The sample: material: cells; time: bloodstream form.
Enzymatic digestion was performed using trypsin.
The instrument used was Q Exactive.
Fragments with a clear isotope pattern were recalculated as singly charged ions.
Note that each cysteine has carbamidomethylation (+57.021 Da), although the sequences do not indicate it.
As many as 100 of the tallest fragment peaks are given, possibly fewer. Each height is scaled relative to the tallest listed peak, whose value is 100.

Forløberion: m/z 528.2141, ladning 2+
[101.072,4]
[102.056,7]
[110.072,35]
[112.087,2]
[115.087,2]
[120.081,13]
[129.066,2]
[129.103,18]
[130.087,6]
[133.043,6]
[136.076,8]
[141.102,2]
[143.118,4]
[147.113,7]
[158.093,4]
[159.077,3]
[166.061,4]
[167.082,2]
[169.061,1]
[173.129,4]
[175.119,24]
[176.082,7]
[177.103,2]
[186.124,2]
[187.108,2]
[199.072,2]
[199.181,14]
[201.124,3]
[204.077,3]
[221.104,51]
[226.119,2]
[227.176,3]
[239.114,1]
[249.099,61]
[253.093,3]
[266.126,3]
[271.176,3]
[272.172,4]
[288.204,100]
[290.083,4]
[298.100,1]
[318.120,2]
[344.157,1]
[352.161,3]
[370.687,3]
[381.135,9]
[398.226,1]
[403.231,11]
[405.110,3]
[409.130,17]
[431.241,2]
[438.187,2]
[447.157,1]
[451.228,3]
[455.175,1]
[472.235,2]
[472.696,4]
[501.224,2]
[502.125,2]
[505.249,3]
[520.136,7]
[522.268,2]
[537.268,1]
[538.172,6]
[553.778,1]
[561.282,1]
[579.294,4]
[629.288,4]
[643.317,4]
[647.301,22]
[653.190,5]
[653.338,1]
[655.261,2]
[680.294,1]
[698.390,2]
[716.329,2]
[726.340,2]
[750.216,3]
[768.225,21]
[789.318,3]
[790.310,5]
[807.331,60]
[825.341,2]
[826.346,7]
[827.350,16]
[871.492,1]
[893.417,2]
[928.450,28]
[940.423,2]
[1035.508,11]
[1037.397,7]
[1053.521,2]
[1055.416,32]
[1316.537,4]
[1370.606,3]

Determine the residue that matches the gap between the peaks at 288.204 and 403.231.
The distance between the peaks is 115.027, which fits the residue mass of aspartate (D), 115.027.

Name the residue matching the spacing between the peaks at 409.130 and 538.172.
A residue mass of 129.043, that of glutamate (E), matches the observed gap of 129.042.

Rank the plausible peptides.
[Gln->pyro-Glu]-QHCEDDLR
Est. probability: 99%

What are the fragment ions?
- 288.204: y2
- 249.099: b2
- 807.331: y6
- 221.104: a2
- 110.072: H immonium
- 1055.416: prec
- 175.119: y1
- 647.301: y5
- 768.225: b6
- 409.130: b3
- 403.231: y3
- 381.135: a3
- 102.056: E immonium
- 520.136: internal CEDD
- 538.172: b4
- 133.043: C(cam) immonium
- 790.310: y6-NH3
- 629.288: y5-H2O
- 101.072: Q immonium
- 472.696: y7(2+)
- 158.093: y1-NH3
- 290.083: internal CE
- 750.216: b6-H2O
- 271.176: y2-NH3
- 405.110: internal CED
- 789.318: y6-H2O
- 112.087: R-NH3 immonium
- 298.100: internal HC

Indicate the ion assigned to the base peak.
The m/z 288.204 peak is y2, meaning the last 2 residues (LR), charge 1+.